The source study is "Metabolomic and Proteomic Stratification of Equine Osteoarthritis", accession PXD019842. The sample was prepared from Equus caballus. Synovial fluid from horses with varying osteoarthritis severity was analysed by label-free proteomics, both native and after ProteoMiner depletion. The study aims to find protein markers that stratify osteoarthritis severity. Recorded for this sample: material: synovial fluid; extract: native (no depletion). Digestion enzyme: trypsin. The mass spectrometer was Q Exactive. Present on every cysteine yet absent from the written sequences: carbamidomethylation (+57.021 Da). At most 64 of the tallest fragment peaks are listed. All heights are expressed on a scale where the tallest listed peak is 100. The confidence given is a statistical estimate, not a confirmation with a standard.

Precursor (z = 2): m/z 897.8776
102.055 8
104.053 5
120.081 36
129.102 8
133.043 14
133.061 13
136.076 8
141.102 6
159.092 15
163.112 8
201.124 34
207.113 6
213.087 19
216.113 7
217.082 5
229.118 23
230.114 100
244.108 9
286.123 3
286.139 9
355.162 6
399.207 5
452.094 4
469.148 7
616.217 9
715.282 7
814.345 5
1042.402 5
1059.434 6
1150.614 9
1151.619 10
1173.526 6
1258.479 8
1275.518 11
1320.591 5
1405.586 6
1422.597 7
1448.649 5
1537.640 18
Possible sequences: unidentified